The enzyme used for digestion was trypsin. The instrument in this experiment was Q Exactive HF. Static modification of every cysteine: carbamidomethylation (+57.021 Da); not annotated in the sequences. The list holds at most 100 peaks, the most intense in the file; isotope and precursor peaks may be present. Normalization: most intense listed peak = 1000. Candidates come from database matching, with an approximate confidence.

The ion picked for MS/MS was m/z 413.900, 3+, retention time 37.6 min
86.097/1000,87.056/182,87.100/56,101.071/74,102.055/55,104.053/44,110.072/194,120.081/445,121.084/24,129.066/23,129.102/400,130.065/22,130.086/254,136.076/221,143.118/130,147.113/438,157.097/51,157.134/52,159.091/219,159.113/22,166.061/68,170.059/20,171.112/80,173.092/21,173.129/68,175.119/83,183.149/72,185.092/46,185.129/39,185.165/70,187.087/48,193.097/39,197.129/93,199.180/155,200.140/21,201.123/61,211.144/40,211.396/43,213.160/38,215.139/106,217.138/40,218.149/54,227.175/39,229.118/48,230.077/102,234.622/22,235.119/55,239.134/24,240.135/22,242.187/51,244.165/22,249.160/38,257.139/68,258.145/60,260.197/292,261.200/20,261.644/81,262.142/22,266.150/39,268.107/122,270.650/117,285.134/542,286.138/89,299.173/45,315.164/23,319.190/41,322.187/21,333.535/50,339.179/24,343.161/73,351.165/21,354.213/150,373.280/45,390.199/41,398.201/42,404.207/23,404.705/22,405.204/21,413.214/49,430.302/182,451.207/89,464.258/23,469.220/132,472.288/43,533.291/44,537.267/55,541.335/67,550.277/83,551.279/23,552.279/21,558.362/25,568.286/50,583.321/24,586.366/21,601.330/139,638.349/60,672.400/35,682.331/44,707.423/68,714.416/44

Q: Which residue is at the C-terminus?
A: K (lysine).

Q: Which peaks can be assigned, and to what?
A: 147.113: y1 +K, 260.197: y2 +L, 373.280: y3 +I, 430.302: y4 +G, 558.362: y5 +Q, 672.400: y6 +N, 319.190: y9(3+) +PSV, 285.134: b2 +FH, 469.220: b4 +PS, 568.286: b5 +V, 682.331: b6 +N, 129.102: y1-18, 130.086: y1-17, 242.187: y2-18, 541.335: y5-17, 451.207: b4-18, 550.277: b5-18, 257.139: a2, 143.118: internal GI-28, 157.097: internal PS-28, 171.112: internal GI, 185.092: internal PS, 199.180: internal IL-28, 227.175: internal IL, 235.119: internal HP, 299.173: internal QGI, 398.201: internal PSVN, 413.214: internal NQGI, 86.097: imm. L/I, 87.056: imm. N, 101.071: imm. Q, 110.072: imm. H, 120.081: imm. F, 87.100: imm. L/I 13C, 121.084: imm. F 13C, 261.200: y2 13C, 286.138: b2 13C, 551.279: b5-18 13C

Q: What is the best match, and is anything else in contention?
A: FHPSVNQGILK, 99%